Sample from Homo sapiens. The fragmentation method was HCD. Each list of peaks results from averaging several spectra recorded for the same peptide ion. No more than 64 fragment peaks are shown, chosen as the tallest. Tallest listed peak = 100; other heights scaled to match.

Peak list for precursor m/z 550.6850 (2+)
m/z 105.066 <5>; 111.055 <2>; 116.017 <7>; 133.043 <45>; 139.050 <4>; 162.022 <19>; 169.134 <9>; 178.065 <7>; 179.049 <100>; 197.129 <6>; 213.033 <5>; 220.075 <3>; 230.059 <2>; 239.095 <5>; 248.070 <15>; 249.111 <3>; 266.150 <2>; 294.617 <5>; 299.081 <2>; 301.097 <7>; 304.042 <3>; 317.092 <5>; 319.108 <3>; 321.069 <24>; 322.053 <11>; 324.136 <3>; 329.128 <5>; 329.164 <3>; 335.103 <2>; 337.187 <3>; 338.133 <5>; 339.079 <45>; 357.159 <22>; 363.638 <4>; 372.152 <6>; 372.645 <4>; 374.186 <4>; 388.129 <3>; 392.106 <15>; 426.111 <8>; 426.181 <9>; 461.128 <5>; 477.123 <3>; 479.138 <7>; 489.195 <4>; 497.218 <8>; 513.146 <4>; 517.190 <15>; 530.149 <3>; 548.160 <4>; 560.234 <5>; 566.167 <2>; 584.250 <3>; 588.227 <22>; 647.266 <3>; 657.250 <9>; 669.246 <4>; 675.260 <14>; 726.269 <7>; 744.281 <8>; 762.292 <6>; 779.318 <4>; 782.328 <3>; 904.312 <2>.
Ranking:
1) PVC[+57.0215]C[+57.0215]ASSC[+57.0215]C[+57.0215], probability 99%
Modifications: carbamidomethylation on C3, carbamidomethylation on C4, carbamidomethylation on C8 and carbamidomethylation on C9; Theoretical neutral mass: 1099.3555 Da; Cleavages seen: 7 of 8; Source protein: Keratin-associated protein 4-8 (KRTAP4-8, Q9BYQ9); Protein positions: 177-185; Order not fixed by the main ion series: P1-V2
Ion assignments: y1 at 179.049 | y2 at 339.079 | immonium C(cam) at 133.043 | y2-H2O at 321.069 | b5 at 588.227 | b3 at 357.159 | b4 at 517.190 | internal SC[+57.0215] at 248.070 | internal C[+57.0215]C[+57.0215]A at 392.106 | b6 at 675.260 | a2 at 169.134 | b6-H2O at 657.250 | b7-H2O at 744.281 | y3 at 426.111 | internal C[+57.0215]C[+57.0215]AS at 479.138 | internal C[+57.0215]AS-H2O at 301.097 | b7 at 762.292 | b2 at 197.129 | internal SSC[+57.0215]-H2O at 317.092 | a5 at 560.234 | a4 at 489.195 | y4 at 513.146 | internal C[+57.0215]AS at 319.108 | internal SC[+57.0215]-CO at 220.075 | a3 at 329.164 | a6 at 647.266 | internal SC[+57.0215]-H2O at 230.059 | y5-H2O at 566.167 | internal SSC[+57.0215] at 335.103 | b8-H2O at 904.312